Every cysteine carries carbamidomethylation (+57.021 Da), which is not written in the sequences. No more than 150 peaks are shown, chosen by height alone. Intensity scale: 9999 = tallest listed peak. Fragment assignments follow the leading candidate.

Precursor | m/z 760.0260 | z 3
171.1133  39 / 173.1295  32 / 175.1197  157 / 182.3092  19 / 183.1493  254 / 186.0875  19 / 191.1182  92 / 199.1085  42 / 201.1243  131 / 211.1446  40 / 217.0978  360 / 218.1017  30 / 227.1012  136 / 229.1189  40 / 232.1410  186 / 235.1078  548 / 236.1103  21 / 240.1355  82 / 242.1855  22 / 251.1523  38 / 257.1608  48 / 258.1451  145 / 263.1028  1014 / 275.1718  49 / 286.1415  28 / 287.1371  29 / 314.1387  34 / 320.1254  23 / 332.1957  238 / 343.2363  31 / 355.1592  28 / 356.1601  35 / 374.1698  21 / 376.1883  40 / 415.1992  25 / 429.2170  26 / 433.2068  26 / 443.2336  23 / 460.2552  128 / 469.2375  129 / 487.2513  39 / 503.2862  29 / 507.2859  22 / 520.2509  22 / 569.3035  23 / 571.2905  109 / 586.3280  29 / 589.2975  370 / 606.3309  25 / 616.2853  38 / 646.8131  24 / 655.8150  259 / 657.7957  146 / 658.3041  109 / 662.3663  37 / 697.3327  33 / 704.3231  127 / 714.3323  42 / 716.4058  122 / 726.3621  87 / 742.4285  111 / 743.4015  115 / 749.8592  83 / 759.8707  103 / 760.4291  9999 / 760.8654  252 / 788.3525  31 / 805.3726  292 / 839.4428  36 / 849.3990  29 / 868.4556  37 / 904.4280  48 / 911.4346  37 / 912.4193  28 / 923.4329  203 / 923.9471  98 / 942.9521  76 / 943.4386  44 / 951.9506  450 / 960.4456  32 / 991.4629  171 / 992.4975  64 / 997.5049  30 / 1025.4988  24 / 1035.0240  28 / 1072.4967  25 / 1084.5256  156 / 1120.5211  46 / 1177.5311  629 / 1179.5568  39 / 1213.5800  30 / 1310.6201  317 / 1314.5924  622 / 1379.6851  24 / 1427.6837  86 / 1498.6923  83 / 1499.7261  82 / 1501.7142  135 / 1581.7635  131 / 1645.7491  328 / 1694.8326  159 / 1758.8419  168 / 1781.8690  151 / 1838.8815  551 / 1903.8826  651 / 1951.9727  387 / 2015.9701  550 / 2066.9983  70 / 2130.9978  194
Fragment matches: y2 +QK = 275.1718 | y3 +G = 332.1957 | y4 +Q = 460.2552 | y5 +E = 589.2975 | y6 +D = 704.3231 | y7 +T = 805.3726 | y8 +V = 904.4280 | y9 +S = 991.4629 | y10 +E = 1120.5211 | y11 +G = 1177.5311 | y12 +H = 1314.5924 | y12^2 = 657.7957 | y13 +L = 1427.6837 | y13^2 = 714.3323 | y14 +A = 1498.6923 | y14^2 = 749.8592 | y15 +M[+15.9949] = 1645.7491 | y16 +L = 1758.8419 | y17^2 +S = 923.4329 | y18^2 +G = 951.9506 | y19 +L = 2015.9701 | y20 +D = 2130.9978 | b2 +FD = 263.1028 | b3 +L = 376.1883 | b4 +G = 433.2068 | y2-H2O = 257.1608 | y2-NH3 = 258.1451 | y4-NH3 = 443.2336 | y5-H2O = 571.2905 | y5-H2O^2 = 286.1415 | y7-NH3 = 788.3525 | y16-CH4SO = 1694.8326 | y17-CH4SO = 1781.8690 | y18-CH4SO = 1838.8815 | y18-H2O^2 = 942.9521 | y18-NH3^2 = 943.4386 | y19-CH4SO = 1951.9727 | y20-CH4SO = 2066.9983 | b4-H2O = 415.1992 | a2 = 235.1078 | internal LG = 171.1133 | internal SL-CO = 173.1295 | internal QG = 186.0875 | internal SL = 201.1243 | internal DL = 229.1189 | internal LH = 251.1523 | a2 13C = 236.1103
Proposed sequence: FDLGSLM[+15.9949]ALHGESVTDEQGQK
Confidence: 0.99
Competing matches: n/a
Formula: C96H152N26O36S; Theoretical neutral mass: 2277.0583 Da; Share of listed intensity explained: 37%; Bonds covered: 19 of 20; Protein: Small ribosomal subunit protein eS1 (RPS1, A0A2J8EEL9); Taxon: Verticillium dahliae; Order taken from the database: Q20-K21

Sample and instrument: Origin (species): Verticillium dahliae JR2. Sample details: strain: JR2; material: mycelium; medium: simulated xylem medium; time: 2 days; extract: GFP pull-down eluate. The peptides result from digestion with trypsin. Instrument = Q Exactive HF. Fragment m/z values are singly charged equivalents where a charge could be assigned, and as recorded otherwise.